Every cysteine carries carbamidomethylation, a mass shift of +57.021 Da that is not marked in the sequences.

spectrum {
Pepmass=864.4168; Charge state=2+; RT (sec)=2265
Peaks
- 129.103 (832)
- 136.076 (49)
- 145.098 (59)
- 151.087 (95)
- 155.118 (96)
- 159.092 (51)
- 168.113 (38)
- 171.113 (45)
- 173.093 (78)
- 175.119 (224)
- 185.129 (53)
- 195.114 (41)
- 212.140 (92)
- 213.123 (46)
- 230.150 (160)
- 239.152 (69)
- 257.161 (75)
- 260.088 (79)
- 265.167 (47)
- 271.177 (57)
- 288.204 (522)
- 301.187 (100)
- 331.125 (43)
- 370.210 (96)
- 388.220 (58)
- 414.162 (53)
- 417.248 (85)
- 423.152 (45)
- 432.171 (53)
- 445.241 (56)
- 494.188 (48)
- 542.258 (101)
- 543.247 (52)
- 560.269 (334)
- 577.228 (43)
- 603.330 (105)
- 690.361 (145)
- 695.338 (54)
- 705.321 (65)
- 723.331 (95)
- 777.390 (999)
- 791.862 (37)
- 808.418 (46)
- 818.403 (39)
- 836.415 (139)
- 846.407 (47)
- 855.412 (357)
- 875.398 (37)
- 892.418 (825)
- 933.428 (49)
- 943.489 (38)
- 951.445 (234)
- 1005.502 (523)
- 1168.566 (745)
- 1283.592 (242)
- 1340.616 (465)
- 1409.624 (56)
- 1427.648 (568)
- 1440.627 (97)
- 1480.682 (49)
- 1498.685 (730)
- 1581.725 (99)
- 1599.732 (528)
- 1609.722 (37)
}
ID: KTASGDYIDSSWELR
ID confidence: 99%
PTMs: none
Calculated mass: 1726.8162 Da
Mass error: +1.6 ppm
Explained intensity: 85%
Bonds covered: 14 of 14
Species: Homo sapiens
Neutral mass: 1726.819 Da
Order taken from the database: none
Identified fragments: 175.119 (y1), 288.204 (y2), 417.248 (y3), 603.330 (y4), 690.361 (y5), 777.390 (y6), 892.418 (y7), 1005.502 (y8), 1168.566 (y9), 1283.592 (y10), 1340.616 (y11), 1427.648 (y12), 1498.685 (y13), 1599.732 (y14), 230.150 (b2), 301.187 (b3), 388.220 (b4), 445.241 (b5), 560.269 (b6), 723.331 (b7), 836.415 (b8), 951.445 (b9), 1440.627 (b13), 271.177 (y2-NH3), 875.398 (y7-NH3), 1409.624 (y12-H2O), 1480.682 (y13-H2O), 1581.725 (y14-H2O), 791.862 (y14-NH3++), 212.140 (b2-H2O), 213.123 (b2-NH3), 370.210 (b4-H2O), 542.258 (b6-H2O), 543.247 (b6-NH3), 705.321 (b7-H2O), 818.403 (b8-H2O), 933.428 (b9-H2O), 695.338 (a7), 808.418 (a8), 855.412 (parent-H2O++), 145.098 (internal TA-CO), 173.093 (internal TA), 260.088 (internal SGD), 331.125 (internal ASGD), 423.152 (internal SGDY), 136.076 (immonium Y), 159.092 (immonium W)

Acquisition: The sample was obtained from Homo sapiens. Fragmentation | HCD.